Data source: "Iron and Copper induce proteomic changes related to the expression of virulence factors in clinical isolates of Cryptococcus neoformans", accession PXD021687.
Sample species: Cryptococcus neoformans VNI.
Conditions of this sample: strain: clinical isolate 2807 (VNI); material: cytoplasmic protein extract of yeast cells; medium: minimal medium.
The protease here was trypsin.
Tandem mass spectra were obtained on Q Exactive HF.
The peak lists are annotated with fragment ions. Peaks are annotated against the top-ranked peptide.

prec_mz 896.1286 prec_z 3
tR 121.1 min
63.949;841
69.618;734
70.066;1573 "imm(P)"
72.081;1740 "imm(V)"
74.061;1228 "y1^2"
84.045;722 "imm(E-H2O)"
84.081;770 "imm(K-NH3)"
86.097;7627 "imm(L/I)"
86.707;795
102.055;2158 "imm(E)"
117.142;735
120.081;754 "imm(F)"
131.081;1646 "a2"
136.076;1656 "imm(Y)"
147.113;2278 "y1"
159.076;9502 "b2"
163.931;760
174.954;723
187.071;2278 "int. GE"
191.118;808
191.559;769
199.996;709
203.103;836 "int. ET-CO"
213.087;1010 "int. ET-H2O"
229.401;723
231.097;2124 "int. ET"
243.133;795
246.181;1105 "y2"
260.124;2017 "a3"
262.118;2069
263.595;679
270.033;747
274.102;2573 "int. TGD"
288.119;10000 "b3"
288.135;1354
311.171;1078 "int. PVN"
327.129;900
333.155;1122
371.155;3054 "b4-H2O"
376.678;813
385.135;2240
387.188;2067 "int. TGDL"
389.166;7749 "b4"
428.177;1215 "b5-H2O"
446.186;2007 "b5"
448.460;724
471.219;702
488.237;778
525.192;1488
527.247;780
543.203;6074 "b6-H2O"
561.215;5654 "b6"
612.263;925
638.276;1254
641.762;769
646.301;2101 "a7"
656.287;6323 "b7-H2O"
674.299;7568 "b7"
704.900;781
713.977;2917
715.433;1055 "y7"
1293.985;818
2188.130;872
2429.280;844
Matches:
1. TGETGDLPVNGLFYAIGHEPATSLVK 90%
Mods: none
Precursor error: -0.4 ppm
Bonds covered: 9 of 25
Protein: Thioredoxin reductase (CNAG_05847, J9VRX9)
Residues: 261-286
Taxon: Cryptococcus neoformans
Precursor neutral mass: 2685.364 Da
Order not fixed by the main ion series: T1-G2, P8-E19, P20-L24